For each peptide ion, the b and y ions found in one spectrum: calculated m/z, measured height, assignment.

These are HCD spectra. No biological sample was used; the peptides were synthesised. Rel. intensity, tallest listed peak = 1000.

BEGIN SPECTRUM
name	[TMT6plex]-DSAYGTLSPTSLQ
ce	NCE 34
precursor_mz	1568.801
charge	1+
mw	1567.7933
peak_mz      I(rel)       ion
147.076      70           y1
260.160      30           y2
345.197      520          b1
347.193      30           y3
432.229      250          b2
503.266      470          b3
545.293      270          y5
632.325      100          y6
666.330      450          b4
723.351      430          b5
824.399      850          b6
937.483      720          b7
1024.515     1000         b8
1222.615     110          b10
1309.647     120          b11
1422.731     90           b12
END SPECTRUM

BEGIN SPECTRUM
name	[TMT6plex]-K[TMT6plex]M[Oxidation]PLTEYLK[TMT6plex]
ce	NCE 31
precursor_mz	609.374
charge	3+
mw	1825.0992
peak_mz      I(rel)       ion
294.218      220          b1++
367.735      420          b2++
376.276      650          y1
416.262      80           b3++
472.804      720          b4++
489.360      610          y2
523.328      330          b5++
546.829      110          y7++
652.423      760          y3
669.381      360          b7++
725.923      230          b8++
734.464      90           b2
781.466      540          y4
882.513      1000         y5
995.597      90           y6
1092.650     470          y7
1174.691     40           b6
1239.686     60           y8
END SPECTRUM

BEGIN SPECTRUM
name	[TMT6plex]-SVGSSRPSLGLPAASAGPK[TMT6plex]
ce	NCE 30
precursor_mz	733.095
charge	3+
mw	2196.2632
peak_mz      I(rel)       ion
237.168      70           y2++
265.679      50           y3++
317.202      240          b1
376.276      140          y1
402.232      470          b6++
416.271      150          b2
464.277      570          y8++
473.328      610          y2
530.350      1000         y3
550.817      60           b9++
560.324      50           b4
579.327      230          b10++
601.387      430          y4
635.869      810          b11++
647.356      50           b5
684.396      200          b12++
688.419      660          y5
697.914      40           y13++
719.914      540          b13++
755.433      680          b14++
759.456      360          y6
798.949      710          b15++
803.457      80           b6
830.493      140          y7
834.468      610          b16++
862.978      720          b17++
891.507      420          y17++
927.546      940          y8
941.041      410          y18++
1097.652     80           y10
1157.648     50           b10
1270.732     440          b11
1394.820     200          y13
1667.928     50           b16
1724.986     50           y16
END SPECTRUM

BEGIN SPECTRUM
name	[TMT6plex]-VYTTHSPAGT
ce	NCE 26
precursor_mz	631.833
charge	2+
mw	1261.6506
peak_mz      I(rel)       ion
248.124      10           y3
329.239      20           b1
345.177      630          y4
416.232      90           b5++
432.209      210          y5
459.748      340          b6++
492.302      30           b2
508.274      90           b7++
543.793      360          b8++
569.268      30           y6
572.303      330          b9++
593.350      40           b3
694.397      160          b4
831.456      380          b5
918.488      1000         b6
934.427      20           y9
END SPECTRUM

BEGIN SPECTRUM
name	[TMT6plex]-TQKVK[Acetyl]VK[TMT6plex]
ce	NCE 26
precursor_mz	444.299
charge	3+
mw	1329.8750
peak_mz      I(rel)       ion
294.189      540          b3++
323.228      110          y3++
343.724      90           b4++
372.763      110          y4++
376.276      530          y1
428.776      260          b5++
475.344      1000         y2
478.311      50           b6++
587.371      210          b3
645.450      440          y3
686.440      120          b4
744.518      90           y4
856.545      10           b5
END SPECTRUM

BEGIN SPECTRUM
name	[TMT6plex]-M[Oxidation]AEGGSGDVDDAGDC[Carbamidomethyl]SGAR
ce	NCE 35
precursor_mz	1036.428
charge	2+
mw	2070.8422
peak_mz      I(rel)       ion
175.119      160          y1
246.156      30           y2
303.178      70           y3
377.206      120          b1
390.210      60           y4
448.243      40           b2
550.240      880          y5
577.285      80           b3
634.307      30           b4
665.267      40           y6
691.328      20           b5
722.289      70           y7
778.360      20           b6
793.326      1000         y8
835.382      10           b7
908.353      590          y9
950.409      110          b8
1023.380     80           y10
1049.477     40           b9
1122.448     430          y11
1164.504     50           b10
1237.475     30           y12
1279.531     80           b11
1294.496     110          y13
1350.568     10           b12
1381.528     60           y14
1407.590     10           b13
1438.550     70           y15
1495.571     260          y16
1522.616     50           b14
1624.614     70           y17
1695.651     150          y18
END SPECTRUM

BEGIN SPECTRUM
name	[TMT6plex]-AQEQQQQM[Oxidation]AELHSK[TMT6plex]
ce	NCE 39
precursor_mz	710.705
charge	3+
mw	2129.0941
peak_mz      I(rel)       ion
300.687      330          y3++
301.207      50           b1
357.229      80           y4++
376.276      290          y1
421.750      80           y5++
429.266      280          b2
463.308      1000         y2
558.308      270          b3
600.367      680          y3
686.367      420          b4
713.451      280          y4
814.426      270          b5
842.493      120          y5
913.530      120          y6
942.484      220          b6
1070.543     160          b7
END SPECTRUM

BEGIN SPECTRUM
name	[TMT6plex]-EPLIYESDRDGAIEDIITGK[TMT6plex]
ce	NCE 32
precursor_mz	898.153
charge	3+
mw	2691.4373
peak_mz      I(rel)       ion
359.213      1000         b1
376.276      340          y1
433.297      270          y2
534.345      410          y3
569.350      110          b3
647.429      230          y4
666.854      80           b9++
682.434      160          b4
724.367      390          b10++
758.930      610          y12++
760.513      510          y5
844.938      80           b13++
845.497      120          b5
859.960      260          y14++
875.540      160          y6
909.460      160          b14++
966.973      660          b15++
974.540      110          b6
1006.013     150          y16++
1062.555     100          y17++
1080.057     110          b17++
1167.623     550          y19++
1176.599     100          b8
1245.725     100          y10
END SPECTRUM

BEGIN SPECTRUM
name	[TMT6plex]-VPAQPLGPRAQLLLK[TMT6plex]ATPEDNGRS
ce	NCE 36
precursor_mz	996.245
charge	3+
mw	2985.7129
peak_mz      I(rel)       ion
319.172      47           y3
329.239      1000         b1
433.215      651          y4
497.328      47           b3
548.242      116          y5
573.353      23           b9++
625.387      116          b4
774.338      116          y7
821.970      23           y13++
835.524      23           b6
875.385      23           y8
892.545      47           b7
946.422      47           y9
1021.156     47           b15++
1048.095     47           y17++
1056.675     23           b16++
1076.605     23           y18++
1107.198     47           b17++
1181.674     93           y20++
1245.703     23           y21++
1277.760     140          b20++
1329.748     465          y23++
1416.764     70           y11
END SPECTRUM

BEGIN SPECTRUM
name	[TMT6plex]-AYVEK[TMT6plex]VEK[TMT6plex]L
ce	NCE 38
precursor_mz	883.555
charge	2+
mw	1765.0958
peak_mz      I(rel)       ion
301.207      980          b1
464.271      1000         b2
489.360      690          y2
525.323      120          b5++
537.868      370          y5++
563.339      510          b3
574.858      110          b6++
602.389      150          y6++
618.402      520          y3
639.379      290          b7++
651.924      150          y7++
692.382      510          b4
717.471      400          y4
733.455      360          y8++
818.008      670          b8++
1049.640     550          b5
1074.729     310          y5
1148.708     410          b6
1203.771     340          y6
1277.751     400          b7
1302.840     240          y7
1465.903     190          y8
END SPECTRUM

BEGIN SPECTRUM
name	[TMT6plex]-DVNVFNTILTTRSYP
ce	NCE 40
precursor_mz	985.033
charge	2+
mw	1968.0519
peak_mz      I(rel)       ion
116.071      90           y1
279.134      40           y2
345.197      1000         b1
444.266      290          b2
522.267      60           y4
558.308      740          b3
623.315      60           y5
657.377      440          b4
724.362      60           y6
802.454      40           b12++
804.445      210          b5
837.446      80           y7
845.970      20           b13++
918.488      150          b6
950.531      40           y8
1019.536     150          b7
1051.578     60           y9
1132.620     70           b8
1165.621     60           y10
1245.704     30           b9
1312.690     130          y11
1411.758     50           y12
1525.801     60           y13
1624.869     70           y14
END SPECTRUM

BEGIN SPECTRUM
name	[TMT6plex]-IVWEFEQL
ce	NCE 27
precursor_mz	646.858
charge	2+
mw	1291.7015
peak_mz      I(rel)       ion
132.102      40           y1
260.160      260          y2
343.254      40           b1
389.203      50           y3
442.323      170          b2
536.271      20           y4
628.402      190          b3
757.445      1000         b4
904.513      640          b5
1033.556     570          b6
1161.614     60           b7
END SPECTRUM

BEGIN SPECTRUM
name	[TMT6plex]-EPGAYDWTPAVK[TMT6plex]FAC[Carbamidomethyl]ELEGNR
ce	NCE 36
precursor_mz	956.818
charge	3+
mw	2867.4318
peak_mz      I(rel)       ion
175.119      150          y1
289.162      20           y2
346.183      250          y3
359.213      1000         b1
456.266      40           b2
475.226      50           y4
513.287      40           b3
584.324      170          b4
588.310      100          y5
717.353      40           y6
726.877      80           y10++
747.387      110          b5
776.411      70           y11++
811.930      10           y12++
860.456      570          y13++
862.414      620          b6
877.383      100          y7
887.482      110          b12++
910.980      150          y14++
948.420      140          y8
961.017      60           b13++
996.535      40           b14++
1004.020     340          y15++
1048.494     120          b7
1061.533     70           y16++
1076.551     30           b15++
1095.489     210          y9
1141.072     60           b16++
1143.065     50           y17++
1149.541     200          b8
1178.583     50           y18++
1197.614     20           b17++
1207.094     40           y19++
1255.620     500          y20++
1262.135     50           b18++
1290.646     30           b19++
1317.631     40           b10
1347.667     80           b20++
1416.700     30           b11
1452.747     90           y10
1551.815     40           y11
1622.852     20           y12
1719.905     140          y13
1820.953     20           y14
END SPECTRUM